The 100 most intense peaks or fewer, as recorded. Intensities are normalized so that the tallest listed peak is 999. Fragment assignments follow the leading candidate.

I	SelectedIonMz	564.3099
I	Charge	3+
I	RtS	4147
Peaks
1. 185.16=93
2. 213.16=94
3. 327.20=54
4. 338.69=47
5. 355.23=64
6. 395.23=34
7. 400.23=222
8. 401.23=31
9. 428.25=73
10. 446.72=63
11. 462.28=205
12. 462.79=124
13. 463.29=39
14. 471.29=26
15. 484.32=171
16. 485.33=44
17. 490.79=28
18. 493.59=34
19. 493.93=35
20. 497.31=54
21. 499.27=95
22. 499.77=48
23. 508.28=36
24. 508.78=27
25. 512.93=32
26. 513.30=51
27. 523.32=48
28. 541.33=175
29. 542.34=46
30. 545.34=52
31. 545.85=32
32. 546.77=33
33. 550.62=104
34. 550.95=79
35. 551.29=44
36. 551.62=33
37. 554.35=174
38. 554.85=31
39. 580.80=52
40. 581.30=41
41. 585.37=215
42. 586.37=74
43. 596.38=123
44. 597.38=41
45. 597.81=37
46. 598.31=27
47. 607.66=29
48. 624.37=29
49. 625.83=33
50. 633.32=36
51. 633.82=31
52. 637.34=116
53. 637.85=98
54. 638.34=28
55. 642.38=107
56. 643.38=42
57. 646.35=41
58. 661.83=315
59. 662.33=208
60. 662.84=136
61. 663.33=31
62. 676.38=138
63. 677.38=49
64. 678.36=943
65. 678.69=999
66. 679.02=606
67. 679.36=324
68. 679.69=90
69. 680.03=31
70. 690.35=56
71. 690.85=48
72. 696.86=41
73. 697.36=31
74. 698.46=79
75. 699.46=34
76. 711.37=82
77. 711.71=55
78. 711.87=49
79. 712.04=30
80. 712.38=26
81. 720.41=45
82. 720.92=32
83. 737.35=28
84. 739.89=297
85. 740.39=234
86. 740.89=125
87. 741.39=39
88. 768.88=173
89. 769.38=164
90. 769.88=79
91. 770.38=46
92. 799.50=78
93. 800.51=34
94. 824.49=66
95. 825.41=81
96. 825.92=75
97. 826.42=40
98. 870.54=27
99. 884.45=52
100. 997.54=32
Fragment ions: 400.23 -> y3 +PQR | 676.38 -> y5 +YI | 338.69 -> y5^2+ | 395.23 -> y6^2+ +I | 508.28 -> b9^2+ | 646.35 -> b11^2+ +YI | 884.45 -> b8-H2O | 997.54 -> b9-H2O | 499.27 -> b9-H2O^2+ | 580.80 -> b10-H2O^2+ | 637.34 -> b11-H2O^2+ | 401.23 -> y3 isotope | 499.77 -> b9-H2O^2+ isotope | 508.78 -> b9^2+ isotope | 581.30 -> b10-H2O^2+ isotope | 637.85 -> b11-H2O^2+ isotope | 638.34 -> b11-H2O^2+ 2nd isotope | 677.38 -> y5 isotope
Peptide: EYLKPGDVIYIPQR (90%)
Chemical formula: C79H123N19O22
Theoretical neutral mass: 1689.9090 Da
Precursor error: -0.7 ppm
Bond coverage: 3 of 13
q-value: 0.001
Measured neutral mass: 1689.908 Da

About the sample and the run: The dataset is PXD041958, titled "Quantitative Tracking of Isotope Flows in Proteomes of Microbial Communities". The peptides come from proteins digested with trypsin. The fragmentation method was CID, and the measurements were made on LTQ Orbitrap Velos.